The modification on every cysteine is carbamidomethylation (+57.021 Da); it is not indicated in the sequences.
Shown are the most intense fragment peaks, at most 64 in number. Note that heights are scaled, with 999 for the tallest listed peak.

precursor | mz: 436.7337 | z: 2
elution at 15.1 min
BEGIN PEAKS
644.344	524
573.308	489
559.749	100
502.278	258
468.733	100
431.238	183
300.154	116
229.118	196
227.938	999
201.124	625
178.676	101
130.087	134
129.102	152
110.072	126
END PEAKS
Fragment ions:
431.238: y4
502.278: y5 +A
573.308: y6 +A
644.344: y7 +A
229.118: b2 +DL
300.154: b3 +A
201.124: a2
Peptide call: DLAAAGAQR
P(correct): 99%
Mods: none; Molecular formula: C35H61N13O13; Precursor error: +1.9 ppm; Intensity explained: 58%; Cleavages seen: 4 of 8; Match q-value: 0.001; Order not shown by the fragments: D1-L2, G6-R9

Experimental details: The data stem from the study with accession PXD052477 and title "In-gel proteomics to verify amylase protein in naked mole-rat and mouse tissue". Organisms in this study: Mus musculus and Heterocephalus glaber. Sample conditions: extract: in-gel tryptic digest. Proteins were proteolysed with trypsin. The measurements used Orbitrap Exploris 480 as the mass spectrometer and HCD for fragmentation.